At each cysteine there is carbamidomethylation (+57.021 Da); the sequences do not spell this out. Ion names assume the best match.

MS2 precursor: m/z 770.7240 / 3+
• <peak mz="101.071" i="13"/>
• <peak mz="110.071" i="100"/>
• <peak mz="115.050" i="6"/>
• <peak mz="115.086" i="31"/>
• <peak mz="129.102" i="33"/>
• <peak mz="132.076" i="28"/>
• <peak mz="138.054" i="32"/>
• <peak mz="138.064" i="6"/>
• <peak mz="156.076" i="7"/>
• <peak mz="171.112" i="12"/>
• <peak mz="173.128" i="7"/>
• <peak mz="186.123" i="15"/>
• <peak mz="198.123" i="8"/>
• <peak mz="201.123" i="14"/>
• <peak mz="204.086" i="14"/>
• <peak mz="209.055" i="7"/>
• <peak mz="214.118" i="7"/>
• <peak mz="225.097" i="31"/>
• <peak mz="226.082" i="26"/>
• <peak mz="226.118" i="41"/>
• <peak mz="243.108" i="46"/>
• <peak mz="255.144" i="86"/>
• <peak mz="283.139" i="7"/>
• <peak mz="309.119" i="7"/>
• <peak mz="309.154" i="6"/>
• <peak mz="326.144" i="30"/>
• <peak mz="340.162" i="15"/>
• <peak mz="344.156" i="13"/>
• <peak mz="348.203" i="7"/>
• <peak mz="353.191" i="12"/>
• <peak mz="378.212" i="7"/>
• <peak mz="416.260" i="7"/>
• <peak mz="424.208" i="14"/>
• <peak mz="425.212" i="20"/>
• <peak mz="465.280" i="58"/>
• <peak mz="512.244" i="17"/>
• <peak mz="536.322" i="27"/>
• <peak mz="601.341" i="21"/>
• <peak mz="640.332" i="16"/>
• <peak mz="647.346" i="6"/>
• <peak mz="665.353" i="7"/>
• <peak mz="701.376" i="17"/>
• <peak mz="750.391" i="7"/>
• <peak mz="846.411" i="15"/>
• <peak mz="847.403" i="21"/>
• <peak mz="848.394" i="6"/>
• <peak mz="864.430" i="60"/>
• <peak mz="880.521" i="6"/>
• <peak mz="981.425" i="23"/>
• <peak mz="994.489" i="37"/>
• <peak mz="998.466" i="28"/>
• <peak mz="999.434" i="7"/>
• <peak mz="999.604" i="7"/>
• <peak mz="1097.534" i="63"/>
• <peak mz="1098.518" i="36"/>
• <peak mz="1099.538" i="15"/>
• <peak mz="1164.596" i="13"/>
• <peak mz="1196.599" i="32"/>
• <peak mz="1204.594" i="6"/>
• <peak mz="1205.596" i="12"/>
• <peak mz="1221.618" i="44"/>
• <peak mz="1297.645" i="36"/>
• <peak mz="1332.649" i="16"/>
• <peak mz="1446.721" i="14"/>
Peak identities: 255.144 y2 | 465.280 y4 | 536.322 y5 | 665.353 y6 | 994.489 y9 | 1164.596 y11 | 1221.618 y12 | 1446.721 y14 | 225.097 b2 | 353.191 b3 | 750.391 b7 | 864.430 b8 | 647.346 y6-18 | 1204.594 y12-17 | 1332.649 y13-17 | 846.411 b8-18 | 847.403 b8-17 | 424.208 b8-17^2 | 115.050 internal GG | 171.112 internal GI | 173.128 internal IS-28 | 198.123 internal PQ-28 | 201.123 internal IS | 226.118 internal PQ | 243.108 internal NQ | 283.139 internal ANP | 340.162 internal NPQ | 348.203 internal PIH | 512.244 internal PTQAN | 101.071 imm Q | 110.071 imm H
Candidate: HSKPTQANPQGGISNQEAPIHV
How sure: 0.99
Molecular formula: C98H156N32O33
Calculated mass: 2309.1513 Da
Precursor mass error: -0.5 ppm
Matched intensity: 55%
Bond coverage: 11 of 21
Measured neutral mass: 2309.150 Da

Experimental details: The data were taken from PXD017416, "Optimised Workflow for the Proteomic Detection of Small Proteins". Organism: Bacillus subtilis subsp. subtilis str. 168. Experimental condition: strain: 168 trp+; material: cells (intracellular proteins); extract: Lys-C digest; method: Q Exactive, HCD. MS/MS fragmentation: HCD.